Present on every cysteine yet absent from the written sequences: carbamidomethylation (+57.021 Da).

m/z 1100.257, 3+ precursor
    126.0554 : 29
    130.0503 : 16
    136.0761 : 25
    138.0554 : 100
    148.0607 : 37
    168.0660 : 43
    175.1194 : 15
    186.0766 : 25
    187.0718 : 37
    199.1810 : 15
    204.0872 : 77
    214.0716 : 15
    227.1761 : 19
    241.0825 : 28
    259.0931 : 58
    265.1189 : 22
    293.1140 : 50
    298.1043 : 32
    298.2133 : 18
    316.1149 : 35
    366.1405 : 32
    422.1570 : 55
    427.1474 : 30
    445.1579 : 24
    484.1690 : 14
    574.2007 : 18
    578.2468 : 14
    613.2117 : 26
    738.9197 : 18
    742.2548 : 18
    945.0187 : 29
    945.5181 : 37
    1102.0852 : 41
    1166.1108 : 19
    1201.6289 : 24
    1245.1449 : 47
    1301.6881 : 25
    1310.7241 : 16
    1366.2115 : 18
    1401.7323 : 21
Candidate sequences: {"ILAAQAQ(deam)LSAQGGAQ(deam)PSVEAPAPPRPTATQLTR": "likely", "ILAAQAQ(deam)LSAQGGAQPSVEAPAPPRPTATQ(deam)LTR": "unlikely"}
Same sequence; the site is what is uncertain.
Source protein: Mitochondrial glutamate carrier 1 (Slc25a22, Q9D6M3); Taxon: Mus musculus; Neutral mass: 3297.749 Da
What each peak is, taking the likeliest candidate:
175.1194: y1+
738.9197: y14++
945.0187: y18++
1102.0852: y22++
1166.1108: y23++
1201.6289: y24++
1245.1449: y25++
1301.6881: y26++
1366.2115: y27++
1401.7323: y28++
227.1761: b2+
298.2133: b3+
199.1810: a2+
945.5181: y18++ iso1

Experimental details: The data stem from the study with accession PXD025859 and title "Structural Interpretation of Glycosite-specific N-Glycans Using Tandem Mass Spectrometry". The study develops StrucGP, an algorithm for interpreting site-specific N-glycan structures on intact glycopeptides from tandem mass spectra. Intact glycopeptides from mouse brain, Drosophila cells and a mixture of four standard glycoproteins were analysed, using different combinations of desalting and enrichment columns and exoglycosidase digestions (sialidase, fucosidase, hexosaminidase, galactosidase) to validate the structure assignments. Sample details: organism: Mus musculus; material: brain; treatment: sialidase. Digestion of the proteins employed trypsin. How were the spectra acquired? On Orbitrap Fusion Lumos, using HCD.